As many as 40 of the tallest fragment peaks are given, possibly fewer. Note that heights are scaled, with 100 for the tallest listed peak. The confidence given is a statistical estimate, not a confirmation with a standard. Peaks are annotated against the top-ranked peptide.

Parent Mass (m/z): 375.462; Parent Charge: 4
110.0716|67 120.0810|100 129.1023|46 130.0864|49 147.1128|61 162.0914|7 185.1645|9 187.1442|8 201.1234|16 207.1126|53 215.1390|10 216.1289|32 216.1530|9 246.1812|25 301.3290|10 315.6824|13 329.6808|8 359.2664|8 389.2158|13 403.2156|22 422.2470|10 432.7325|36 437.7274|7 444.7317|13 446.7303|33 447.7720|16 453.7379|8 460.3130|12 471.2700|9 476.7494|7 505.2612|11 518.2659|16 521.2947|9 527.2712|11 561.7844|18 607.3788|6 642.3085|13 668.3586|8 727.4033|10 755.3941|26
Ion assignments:
147.1128 y1 +K
246.1812 y2 +V
359.2664 y3 +L
460.3130 y4 +T
607.3788 y5 +F
422.2470 y10^3
471.2700 y11^3 +F
642.3085 b5
755.3941 b6 +L
446.7303 b7^2 +H
129.1023 y1-H2O
130.0864 y1-NH3
437.7274 b7-H2O^2
561.7844 b9-H2O^2
207.1126 a2
727.4033 a6
187.1442 internal TL-CO
215.1390 internal TL
521.2947 internal NRHL
110.0716 Imm-H
120.0810 Imm-F
Candidate peptides:
- SFNRHLHFTLVK - 99%
Mods: none
Monoisotopic mass: 1497.8205 Da
Intensity explained: 69%
Backbone bonds with an ion: 9 of 11
Protein: Glycogen phosphorylase, brain form (Pygb, Q8CI94)
Precursor neutral mass: 1497.819 Da
Residues the ladder does not order: N3-H5

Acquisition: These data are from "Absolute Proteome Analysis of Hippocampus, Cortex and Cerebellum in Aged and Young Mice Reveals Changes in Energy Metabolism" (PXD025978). Origin (species): Mus musculus. Sample details: strain: C57BL/10J; extract: SDS lysate, MED FASP LysC and trypsin digest. The proteins underwent trypsin digestion. Instrument used: Q Exactive HF. Fragmentation used: HCD.